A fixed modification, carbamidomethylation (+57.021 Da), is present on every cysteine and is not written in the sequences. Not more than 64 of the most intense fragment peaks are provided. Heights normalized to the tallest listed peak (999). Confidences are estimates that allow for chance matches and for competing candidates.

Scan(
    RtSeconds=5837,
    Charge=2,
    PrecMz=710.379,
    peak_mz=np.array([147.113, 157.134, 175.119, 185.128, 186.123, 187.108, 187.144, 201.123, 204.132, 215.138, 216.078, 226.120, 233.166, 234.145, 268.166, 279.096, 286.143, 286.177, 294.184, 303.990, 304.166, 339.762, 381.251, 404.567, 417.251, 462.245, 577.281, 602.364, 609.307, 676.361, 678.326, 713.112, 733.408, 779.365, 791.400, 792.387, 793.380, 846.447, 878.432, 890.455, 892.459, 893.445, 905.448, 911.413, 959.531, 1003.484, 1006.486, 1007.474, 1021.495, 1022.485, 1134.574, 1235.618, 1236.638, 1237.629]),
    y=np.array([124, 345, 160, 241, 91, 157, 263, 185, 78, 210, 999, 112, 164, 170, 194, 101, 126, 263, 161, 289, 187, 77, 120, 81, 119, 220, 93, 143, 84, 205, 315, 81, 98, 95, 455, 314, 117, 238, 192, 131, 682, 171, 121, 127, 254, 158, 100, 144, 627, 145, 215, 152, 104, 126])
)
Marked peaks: 175.12 y1, 462.25 y3, 577.28 y4, 678.33 y5, 791.40 y6, 892.46 y7, 1021.50 y8, 1134.57 y9, 1235.62 y10, 185.13 b2, 286.18 b3, 1003.48 y8-H2O, 609.31 y10-H2O++, 268.17 b3-H2O, 381.25 b4-H2O, 157.13 a2
Possible peptides: {"ALTLETLTDWTR": "99%"}
Mods: none | Calculated mass: 1418.7405 Da | Explained intensity: 40% | Bonds covered: 9 of 11 | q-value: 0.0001 | Protein match: Serpin B6 (serpinb1l3, Q7T309) | Location: 250-261 | Species: Danio rerio | Order taken from the database: A1-L2, W10-T11

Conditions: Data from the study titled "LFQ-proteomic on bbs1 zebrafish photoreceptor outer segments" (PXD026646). The sample derives from Danio rerio. The sample: material: photoreceptor outer segments (retina); genotype: bbs1 knockout; time: adult, 5 months; extract: sucrose gradient enriched outer segments. The enzyme used for digestion was trypsin. Spectra were acquired by HCD fragmentation; the instrument was Q Exactive HF.